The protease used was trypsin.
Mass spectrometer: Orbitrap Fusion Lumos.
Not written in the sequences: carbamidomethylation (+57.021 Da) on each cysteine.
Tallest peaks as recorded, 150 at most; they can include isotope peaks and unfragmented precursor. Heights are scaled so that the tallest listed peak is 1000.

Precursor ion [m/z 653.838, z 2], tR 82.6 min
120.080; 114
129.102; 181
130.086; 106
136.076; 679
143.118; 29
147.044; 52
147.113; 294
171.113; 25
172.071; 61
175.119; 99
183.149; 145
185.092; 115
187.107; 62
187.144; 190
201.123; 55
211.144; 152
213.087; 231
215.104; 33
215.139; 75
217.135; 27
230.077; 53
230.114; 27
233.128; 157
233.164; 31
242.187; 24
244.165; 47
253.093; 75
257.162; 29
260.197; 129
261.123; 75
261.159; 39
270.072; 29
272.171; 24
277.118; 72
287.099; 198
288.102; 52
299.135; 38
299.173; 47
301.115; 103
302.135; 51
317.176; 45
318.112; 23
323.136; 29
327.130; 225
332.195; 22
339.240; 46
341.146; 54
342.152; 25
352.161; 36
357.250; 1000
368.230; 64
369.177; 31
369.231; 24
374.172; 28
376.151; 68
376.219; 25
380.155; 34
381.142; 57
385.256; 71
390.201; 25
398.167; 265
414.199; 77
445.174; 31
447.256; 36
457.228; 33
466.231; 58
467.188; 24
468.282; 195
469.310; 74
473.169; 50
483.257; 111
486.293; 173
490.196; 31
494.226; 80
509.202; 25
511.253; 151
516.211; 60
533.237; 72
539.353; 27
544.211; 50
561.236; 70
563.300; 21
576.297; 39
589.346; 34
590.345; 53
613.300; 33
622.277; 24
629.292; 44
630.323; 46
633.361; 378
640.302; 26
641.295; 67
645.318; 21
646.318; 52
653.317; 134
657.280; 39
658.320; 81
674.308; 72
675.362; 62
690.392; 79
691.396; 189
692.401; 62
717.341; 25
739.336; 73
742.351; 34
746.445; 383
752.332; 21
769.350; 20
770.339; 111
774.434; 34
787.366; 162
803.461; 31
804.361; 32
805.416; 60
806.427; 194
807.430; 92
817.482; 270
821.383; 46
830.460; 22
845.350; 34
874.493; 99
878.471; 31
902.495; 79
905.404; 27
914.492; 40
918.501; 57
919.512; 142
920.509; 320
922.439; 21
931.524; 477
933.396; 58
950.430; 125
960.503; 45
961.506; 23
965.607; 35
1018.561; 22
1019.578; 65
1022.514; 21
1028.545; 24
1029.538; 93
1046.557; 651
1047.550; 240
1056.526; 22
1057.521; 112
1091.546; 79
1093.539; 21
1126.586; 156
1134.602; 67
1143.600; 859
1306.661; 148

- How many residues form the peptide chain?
  It contains 11 residues.

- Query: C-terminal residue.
  Lysine, symbol K.

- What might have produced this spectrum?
  YPDNALFEPLK
Conf.: firm, 99%

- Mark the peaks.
    120.080 immonium F
  129.102 y1-H2O+
  130.086 y1-NH3+
  136.076 immonium Y
  147.113 y1+
  183.149 internal-PL-CO
  185.092 internal-PD-CO
  211.144 internal-PL
  213.087 internal-PD
  230.077 internal-DN
  233.128 a2+
  233.164 internal-LF-CO
  242.187 y2-H2O+
  260.197 y2+
  261.123 b2+
  261.159 internal-LF
  277.118 internal-FE
  299.173 internal-NAL
  301.115 internal-DNA
  327.130 internal-PDN
  332.195 internal-ALF
  339.240 y3-H2O+
  357.250 y3+
  374.172 internal-FEP
  376.151 b3+
  390.201 internal-LFE
  398.167 internal-PDNA
  414.199 internal-DNAL
  468.282 y4-H2O+
  473.169 b4-NH3+
  486.293 y4+
  490.196 b4+
  511.253 internal-PDNAL
  533.237 a5+
  561.236 b5+
  563.300 y10-H2O++
  633.361 y5+
  646.318 a6+
  658.320 internal-PDNALF
  674.308 b6+
  746.445 y6+
  804.361 b7-NH3+
  817.482 y7+
  821.383 b7+
  914.492 y8-NH3+
  931.524 y8+
  933.396 b8-NH3+
  950.430 b8+
  1028.545 y9-H2O+
  1046.557 y9+
  1126.586 y10-NH3+
  1143.600 y10+
  1306.661 precursor+
Likely co-fragmented peptide: GNDVLDTGFPIR (2+), giving b2+ 172.071, y1+ 175.119, b3+ 287.099, y3+ 385.256, y5+ 589.346, y6+ 690.392, y7+ 805.416, y8+ 918.501